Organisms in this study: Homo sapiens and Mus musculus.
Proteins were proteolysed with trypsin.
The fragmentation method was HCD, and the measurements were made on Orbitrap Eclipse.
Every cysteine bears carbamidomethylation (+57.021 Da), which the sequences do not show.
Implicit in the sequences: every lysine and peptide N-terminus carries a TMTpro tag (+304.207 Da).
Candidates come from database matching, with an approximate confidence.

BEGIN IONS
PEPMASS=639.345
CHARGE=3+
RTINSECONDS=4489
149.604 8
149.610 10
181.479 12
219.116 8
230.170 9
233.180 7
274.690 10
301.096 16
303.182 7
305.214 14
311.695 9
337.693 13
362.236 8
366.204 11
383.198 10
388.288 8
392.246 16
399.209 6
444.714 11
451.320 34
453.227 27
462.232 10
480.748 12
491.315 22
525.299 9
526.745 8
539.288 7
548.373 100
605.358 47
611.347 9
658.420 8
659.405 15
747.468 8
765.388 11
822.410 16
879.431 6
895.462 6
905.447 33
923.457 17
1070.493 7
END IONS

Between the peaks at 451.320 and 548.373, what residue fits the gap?
For a gap of 97.053, the match is proline (P), with residue mass 97.053.

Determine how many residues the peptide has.
Length: 12 residues.

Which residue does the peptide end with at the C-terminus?
Lysine, symbol K.

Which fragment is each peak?
451.320	y1
548.373	y2
274.690	y2^2
747.468	y4
392.246	b1
491.315	b2
605.358	b3
765.388	b4
822.410	b5
923.457	b6
1070.493	b7
658.420	y3-18
659.405	y3-17
905.447	b6-18
895.462	a6
305.214	whole tag

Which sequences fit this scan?
* SVNCGTM(ox)VAQPK | 99%